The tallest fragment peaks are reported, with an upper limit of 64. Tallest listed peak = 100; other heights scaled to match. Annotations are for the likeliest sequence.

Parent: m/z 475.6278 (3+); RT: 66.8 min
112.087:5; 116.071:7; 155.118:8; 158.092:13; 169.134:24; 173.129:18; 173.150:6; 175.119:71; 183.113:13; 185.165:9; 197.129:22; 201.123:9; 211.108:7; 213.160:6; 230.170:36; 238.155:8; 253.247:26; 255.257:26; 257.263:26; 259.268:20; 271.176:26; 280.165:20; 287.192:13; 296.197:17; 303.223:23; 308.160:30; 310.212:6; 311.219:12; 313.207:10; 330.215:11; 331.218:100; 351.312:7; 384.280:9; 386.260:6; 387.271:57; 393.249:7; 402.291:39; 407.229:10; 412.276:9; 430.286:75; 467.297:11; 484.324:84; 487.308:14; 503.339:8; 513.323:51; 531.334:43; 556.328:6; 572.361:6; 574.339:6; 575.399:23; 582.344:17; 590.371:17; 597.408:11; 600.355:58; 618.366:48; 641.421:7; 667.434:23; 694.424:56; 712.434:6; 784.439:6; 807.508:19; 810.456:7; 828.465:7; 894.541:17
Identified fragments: 175.119 y1 +R | 387.271 y3 +VL | 484.324 y4 +P | 597.408 y5 +L | 694.424 y6 +D(-h2o) | 807.508 y7 +L | 894.541 y8 +S | 331.218 b1 +(tmt)-T | 430.286 b2 +V | 531.334 b3 +T | 618.366 b4 +S | 828.465 b6 +LD(-h2o) | 158.092 y1-17 | 271.176 y2-17 | 467.297 y4-17 | 412.276 b2-18 | 513.323 b3-18 | 600.355 b4-18 | 810.456 b6-18 | 303.223 a1 | 402.291 a2 | 503.339 a3 | 590.371 a4 | 169.134 PV-28 internal | 173.129 VT-28 internal | 183.113 LD(-h2o)-28 internal | 185.165 VL-28 internal | 197.129 PV internal | 201.123 VT internal | 211.108 LD(-h2o) internal | 213.160 VL internal | 308.160 D(-h2o)LP internal | 310.212 LPV internal | 407.229 D(-h2o)LPV internal | 112.087 Imm-R-17 | 230.170 intact tag
Candidates:
1. (tmt)-TVTSLD(-h2o)LPVLR: probable
Modifications: a TMT 6/10/11-plex tag on the N-terminus and dehydration on D6; Elemental formula: C62[13C]4H114N15[15N]O18; Precursor error: +1.0 ppm; Bonds covered: 9 of 10; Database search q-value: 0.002

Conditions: The sample was obtained from Lathyrus oleraceus subsp. oleraceus. Sample conditions: material: seed protein isolate. Protease: trypsin. The mass spectrometer was Q Exactive.